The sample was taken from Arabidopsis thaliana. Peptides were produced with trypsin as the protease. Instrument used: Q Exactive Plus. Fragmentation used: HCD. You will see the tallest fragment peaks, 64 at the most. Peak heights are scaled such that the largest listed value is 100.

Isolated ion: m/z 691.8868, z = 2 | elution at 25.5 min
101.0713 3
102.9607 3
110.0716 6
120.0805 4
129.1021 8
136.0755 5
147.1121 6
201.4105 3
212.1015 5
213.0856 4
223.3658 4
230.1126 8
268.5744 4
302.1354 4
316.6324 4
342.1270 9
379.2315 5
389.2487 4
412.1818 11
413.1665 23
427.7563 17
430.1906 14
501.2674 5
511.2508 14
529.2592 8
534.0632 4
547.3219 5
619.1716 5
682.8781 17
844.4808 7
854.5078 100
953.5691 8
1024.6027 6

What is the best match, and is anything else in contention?
QTEAVPPIASK(gg)K, probability 0.99

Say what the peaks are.
101.0713  a(1)
129.1021  y(1)-H2O
147.1121  y(1)
212.1015  b(2)-H2O
213.0856  b(2)-NH3
230.1126  b(2)
302.1354  internal TEA
342.1270  b(3)-NH3
379.2315  y(6)++
389.2487  y(2)
412.1818  b(4)-H2O
413.1665  b(4)-NH3
427.7563  y(7)++
430.1906  b(4)
501.2674  a(5)
511.2508  b(5)-H2O
529.2592  b(5)
547.3219  y(4)
682.8781  p-H2O++
854.5078  y(7)
953.5691  y(8)
1024.6027  y(9)

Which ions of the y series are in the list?
y1, y2, y4, y6, y7, y8 and y9.